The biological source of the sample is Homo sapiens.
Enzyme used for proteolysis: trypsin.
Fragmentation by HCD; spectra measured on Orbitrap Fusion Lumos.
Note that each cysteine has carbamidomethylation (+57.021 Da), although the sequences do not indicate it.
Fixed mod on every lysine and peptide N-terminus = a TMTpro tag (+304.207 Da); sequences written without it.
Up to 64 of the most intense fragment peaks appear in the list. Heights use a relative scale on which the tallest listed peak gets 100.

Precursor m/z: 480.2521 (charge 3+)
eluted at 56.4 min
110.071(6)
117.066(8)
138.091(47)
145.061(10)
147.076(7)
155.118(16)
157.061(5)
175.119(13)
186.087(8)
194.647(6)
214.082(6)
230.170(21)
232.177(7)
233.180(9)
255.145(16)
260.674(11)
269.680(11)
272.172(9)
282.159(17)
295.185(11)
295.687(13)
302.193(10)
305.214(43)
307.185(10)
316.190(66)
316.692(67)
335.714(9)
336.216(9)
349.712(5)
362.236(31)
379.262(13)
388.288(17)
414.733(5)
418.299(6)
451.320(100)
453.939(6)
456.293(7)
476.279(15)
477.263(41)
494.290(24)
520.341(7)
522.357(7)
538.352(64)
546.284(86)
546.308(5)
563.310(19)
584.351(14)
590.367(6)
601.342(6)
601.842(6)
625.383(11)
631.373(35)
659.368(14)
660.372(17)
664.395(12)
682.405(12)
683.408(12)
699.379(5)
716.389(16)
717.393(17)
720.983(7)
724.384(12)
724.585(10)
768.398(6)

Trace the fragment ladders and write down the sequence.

Precursor m/z = 480.2521, charge = 3+, neutral mass = 1437.734 Da.

y ladder (C-terminus first), start = water + proton (19.018):
y1 451.320: +432.302 = K(+304.21)
y2 538.352: +87.032 = S
y3 625.383: +87.031 = S
y4 682.405: +57.022 = G
Delta mass, final y ion to intact peptide (MH+): 756.34 = a gap that this step does not resolve

b series from the N-terminal end, starting value H+ (1.007):
b1 362.236: +361.229 = G with the terminal +304.21
b2 477.263: +115.027 = D

Joining the ladders at b 477.263 and y 682.405: 280.08 = a gap that this step does not resolve

The steps fix GD(280.08 Da)GSSK, where a mass stands for residues that they leave open.

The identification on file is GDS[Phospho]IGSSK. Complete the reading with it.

Gap 280.08 -> S[Phospho]I (280.082)
Peptide mass: 1437.736 Da (calculated).

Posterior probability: 99%
Matched peaks: [(451.320, "y1"), (538.352, "y2"), (269.680, "y2++"), (625.383, "y3"), (682.405, "y4"), (362.236, "b1"), (477.263, "b2"), (520.341, "y2-H2O"), (260.674, "y2-H2O++"), (664.395, "y4-H2O"), (546.284, "b3-H3PO4"), (659.368, "b4-H3PO4"), (716.389, "b5-H3PO4"), (305.214, "cleaved tag")]